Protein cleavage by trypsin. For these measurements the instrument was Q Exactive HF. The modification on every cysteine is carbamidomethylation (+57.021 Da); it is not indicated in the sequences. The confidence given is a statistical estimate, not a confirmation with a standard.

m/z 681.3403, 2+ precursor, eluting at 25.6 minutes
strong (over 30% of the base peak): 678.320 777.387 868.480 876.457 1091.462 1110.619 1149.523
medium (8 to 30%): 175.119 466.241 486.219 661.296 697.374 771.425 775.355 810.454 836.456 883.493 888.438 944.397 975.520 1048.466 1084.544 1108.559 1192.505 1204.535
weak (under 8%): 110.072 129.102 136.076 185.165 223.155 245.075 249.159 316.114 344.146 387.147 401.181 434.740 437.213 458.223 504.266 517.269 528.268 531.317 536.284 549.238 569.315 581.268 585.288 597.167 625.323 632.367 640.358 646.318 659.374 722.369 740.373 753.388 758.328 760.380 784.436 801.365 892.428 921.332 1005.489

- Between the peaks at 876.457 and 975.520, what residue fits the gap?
  Spacing 99.063 -> valine (V), residue mass 99.068.

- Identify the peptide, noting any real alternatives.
  AAEDVVVPDGFSR
Probability: 99%
Other contenders: -

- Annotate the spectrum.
  175.119 = y(1); 316.114 = internal AED; 344.146 = internal EDV; 387.147 = b(4); 458.223 = a(5); 466.241 = y(4); 486.219 = b(5); 581.268 = y(5); 585.288 = b(6); 661.296 = y(6)-NH3; 678.320 = y(6); 777.387 = y(7); 876.457 = y(8); 975.520 = y(9)

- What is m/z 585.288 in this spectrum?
  The peak at m/z 585.288 belongs to b(6), i.e. the first 6 residues (AAEDVV), charge 1+.

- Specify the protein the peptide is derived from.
  Sphingosine-1-phosphate lyase (PPAR00522_LOCUS6480, A0A7S0UW37, Polytomella parva), residues 159 to 171.

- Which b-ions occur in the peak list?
  b4, b5 and b6.